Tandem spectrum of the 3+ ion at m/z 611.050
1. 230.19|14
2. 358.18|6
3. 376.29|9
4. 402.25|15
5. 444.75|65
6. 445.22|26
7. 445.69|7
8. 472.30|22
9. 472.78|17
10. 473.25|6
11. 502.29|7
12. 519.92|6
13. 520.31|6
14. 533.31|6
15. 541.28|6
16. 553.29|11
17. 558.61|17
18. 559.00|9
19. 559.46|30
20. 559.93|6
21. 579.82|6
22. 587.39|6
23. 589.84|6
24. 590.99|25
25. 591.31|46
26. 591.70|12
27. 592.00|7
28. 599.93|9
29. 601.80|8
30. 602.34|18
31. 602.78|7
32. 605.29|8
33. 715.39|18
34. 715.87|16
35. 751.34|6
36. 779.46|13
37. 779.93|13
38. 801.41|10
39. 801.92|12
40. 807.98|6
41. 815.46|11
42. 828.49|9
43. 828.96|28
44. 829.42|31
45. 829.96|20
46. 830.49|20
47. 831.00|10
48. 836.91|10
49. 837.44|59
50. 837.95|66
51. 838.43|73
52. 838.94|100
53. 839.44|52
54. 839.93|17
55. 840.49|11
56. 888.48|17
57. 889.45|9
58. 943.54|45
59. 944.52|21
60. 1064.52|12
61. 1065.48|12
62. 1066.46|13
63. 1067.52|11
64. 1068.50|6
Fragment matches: {"402.25": "y3", "888.48": "y5", "444.75": "y5^2+", "502.29": "y6^2+", "559.00": "y7^2+", "587.39": "b1", "358.18": "b2^2+", "828.49": "b3", "943.54": "b4", "472.30": "b4^2+", "715.87": "b6^2+", "779.46": "b7^2+", "829.42": "b8^2+", "553.29": "b8^3+", "605.29": "prec-18^3+", "889.45": "y5 M+1", "944.52": "b4 M+1"}
Match: (tmt)-K(tmt)QLDK(tmt)EQVR (99%)
Modifications: a TMT 6/10/11-plex tag on the N-terminus, a TMT 6/10/11-plex tag on K1 and a TMT 6/10/11-plex tag on K5
Elemental formula: C72[13C]12H146N19[15N]3O22
Calculated mass: 1830.1296 Da
Share of listed intensity explained: 26%
Backbone bonds with an ion: 7 of 8
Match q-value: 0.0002
Protein: Ribosomal L1 domain-containing protein 1 (RSL1D1, O76021)
Residues: 29-37
Taxon: Homo sapiens
Order not fixed by the main ion series: K5-E6

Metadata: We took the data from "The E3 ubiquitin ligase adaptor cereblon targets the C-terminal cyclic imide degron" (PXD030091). Species in the dataset: Homo sapiens and Bos taurus. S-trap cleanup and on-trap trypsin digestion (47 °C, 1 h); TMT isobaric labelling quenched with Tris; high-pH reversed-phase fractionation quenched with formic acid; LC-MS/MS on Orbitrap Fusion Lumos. Peptides were produced with trypsin as the protease. The instrument in this experiment was Orbitrap Fusion Lumos; ions were fragmented by CID. Fragment masses are of low resolution, good to about 0.5 m/z.